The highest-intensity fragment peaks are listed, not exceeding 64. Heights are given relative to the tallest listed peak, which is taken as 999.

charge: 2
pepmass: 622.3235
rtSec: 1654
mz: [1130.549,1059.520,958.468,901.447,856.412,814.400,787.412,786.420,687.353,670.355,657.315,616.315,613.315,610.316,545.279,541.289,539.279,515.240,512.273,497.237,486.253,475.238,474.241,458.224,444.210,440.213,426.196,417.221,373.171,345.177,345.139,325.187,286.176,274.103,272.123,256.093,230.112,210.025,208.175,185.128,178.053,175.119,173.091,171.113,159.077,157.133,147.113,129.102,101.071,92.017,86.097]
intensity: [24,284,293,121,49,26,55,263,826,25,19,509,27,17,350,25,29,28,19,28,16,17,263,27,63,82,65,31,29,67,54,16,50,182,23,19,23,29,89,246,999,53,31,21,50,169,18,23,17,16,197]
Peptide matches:
  LATGDVAAAGGGQR: 0.99
Formula: C50H86N18O19
Calculated mass: 1242.6317 Da
Error: +0.6 ppm
Explained intensity: 72%
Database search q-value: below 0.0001
From protein: LytR family transcriptional regulator (RAM_14595, A0A9R0NVJ5)
Protein positions: 152-165
Measured neutral mass: 1242.632 Da
Order not shown by the fragments: G11-Q13
Identified fragments:
86.097  imm(L/I)
101.071  imm(Q)
157.133  a2
159.077  internal-TG
171.113  internal-VA
173.091  internal-AT
175.119  y1
185.128  b2
230.112  internal-ATG
256.093  internal-TGD-H2O
272.123  internal-GDV
274.103  internal-TGD
286.176  b3
325.187  b4-H2O
345.139  internal-ATGD
373.171  internal-TGDV
417.221  y4
440.213  b5-H2O
458.224  b5
474.241  y5
539.279  b6-H2O
545.279  y6
610.316  b7-H2O
613.315  precursor-H2O 2+
616.315  y7
687.353  y8
786.420  y9
901.447  y10
958.468  y11
1059.520  y12
1130.549  y13

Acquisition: The sample comes from Amycolatopsis mediterranei S699. Cells lysed in SDS/DTT buffer with heat-freeze cycles and bead beating, acetone/TCA precipitation, trypsin digestion (in-solution or in-gel), nanoLC C18 reversed-phase with data-dependent MS/MS on an Orbitrap. Digestion protease: trypsin. Acquisition instrument: Q Exactive.